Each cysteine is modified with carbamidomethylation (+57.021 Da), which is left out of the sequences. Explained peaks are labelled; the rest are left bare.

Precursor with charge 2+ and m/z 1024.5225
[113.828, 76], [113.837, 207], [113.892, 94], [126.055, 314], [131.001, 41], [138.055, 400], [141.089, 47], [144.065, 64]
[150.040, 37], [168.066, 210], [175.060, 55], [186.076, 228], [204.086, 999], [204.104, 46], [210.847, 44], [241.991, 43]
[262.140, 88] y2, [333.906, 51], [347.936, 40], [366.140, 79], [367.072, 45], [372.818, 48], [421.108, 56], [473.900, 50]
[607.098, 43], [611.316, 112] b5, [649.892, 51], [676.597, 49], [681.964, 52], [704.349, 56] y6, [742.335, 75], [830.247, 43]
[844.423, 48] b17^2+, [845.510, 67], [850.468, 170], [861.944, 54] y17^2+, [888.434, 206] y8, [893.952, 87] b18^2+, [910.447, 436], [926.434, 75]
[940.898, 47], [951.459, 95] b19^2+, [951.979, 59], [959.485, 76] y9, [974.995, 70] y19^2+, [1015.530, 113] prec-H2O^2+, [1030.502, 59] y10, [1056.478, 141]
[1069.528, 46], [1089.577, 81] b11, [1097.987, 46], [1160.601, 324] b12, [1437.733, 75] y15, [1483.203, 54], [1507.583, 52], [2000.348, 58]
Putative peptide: VPEREPPAAAAAPSSQQVDK
Match probability: 99%
Mods: none | Calculated monoisotopic mass: 2047.0334 Da | Precursor mass error: -1.5 ppm | Protein: MI domain-containing protein (AXG93_960s1220, A0A176VG49)

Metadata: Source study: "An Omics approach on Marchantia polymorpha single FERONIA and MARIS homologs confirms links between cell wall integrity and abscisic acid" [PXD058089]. The sample derives from Marchantia polymorpha. Sample conditions: run type: fraction series; material: thallus with rhizoids; pooled conditions: Tak-1, Tak-2, Mpfer-1, Mpmri-1; extract: strong cation exchange fractionation; fraction: SCX fraction 5. Proteins were cut into peptides with trypsin. Acquisition details: instrument Q Exactive Plus, fragmentation HCD.